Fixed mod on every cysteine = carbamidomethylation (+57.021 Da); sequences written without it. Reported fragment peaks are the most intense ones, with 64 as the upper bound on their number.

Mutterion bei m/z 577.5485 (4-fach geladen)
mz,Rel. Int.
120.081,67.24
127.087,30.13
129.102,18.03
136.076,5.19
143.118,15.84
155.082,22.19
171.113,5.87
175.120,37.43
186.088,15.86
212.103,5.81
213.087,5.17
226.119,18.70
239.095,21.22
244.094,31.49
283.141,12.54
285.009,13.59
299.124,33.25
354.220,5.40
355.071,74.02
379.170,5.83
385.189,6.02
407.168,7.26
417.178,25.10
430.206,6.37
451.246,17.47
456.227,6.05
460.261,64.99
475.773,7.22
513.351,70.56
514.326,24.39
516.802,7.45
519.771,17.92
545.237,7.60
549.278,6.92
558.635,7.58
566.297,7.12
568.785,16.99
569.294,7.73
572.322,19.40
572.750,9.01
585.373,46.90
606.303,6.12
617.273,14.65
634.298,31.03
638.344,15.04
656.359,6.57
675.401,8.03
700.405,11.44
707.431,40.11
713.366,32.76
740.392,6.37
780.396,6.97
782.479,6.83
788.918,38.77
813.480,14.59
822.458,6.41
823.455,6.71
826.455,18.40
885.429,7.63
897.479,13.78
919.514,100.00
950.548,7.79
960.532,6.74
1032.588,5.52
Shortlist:
1) GPQFFGPPGFDQLPDGHPLKR [0.99]
Modifications: none
Chemical formula: C108H155N29O28
Mass error: +2.3 ppm
Bond coverage: 14 of 20
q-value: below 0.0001
Order not shown by the fragments: G1-P2, F5-G6, D11-Q12, G16-H17, P18-K20
Fragment ions: {"Imm-F": 120.081, "a2": 127.087, "b2": 155.082, "y1": 175.120, "PD internal": 213.087, "PQ internal": 226.119, "DQ internal": 244.094, "b3": 283.141, "y6++": 354.220, "PDGH internal": 407.168, "PGFD internal": 417.178, "b4": 430.206, "y8++": 460.261, "y4": 513.351, "y9++": 516.802, "PGFDQ internal": 545.237, "y15+++": 558.635, "y10-NH3++": 572.322, "a6": 606.303, "b6-NH3": 617.273, "b6": 634.298, "y11++": 638.344, "y6": 707.431, "y13++": 740.392, "y14-NH3++": 780.396, "y14++": 788.918, "y7": 822.458, "y7 13C": 823.455, "b9": 885.429, "y8": 919.514, "y9": 1032.588}

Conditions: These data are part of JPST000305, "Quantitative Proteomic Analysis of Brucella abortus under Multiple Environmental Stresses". The analysed material came from Brucella abortus. Cells were washed, sonicated in lysis buffer, then proteins were reduced, alkylated and trypsin-digested in solution. Nano-LC C18, 195 min gradient, Q Exactive HF, data-dependent top-15 HCD, label-free quantification with Proteome Discoverer/SEQUEST. The sample: strain: 104-M; material: cells. Proteins were proteolysed with trypsin.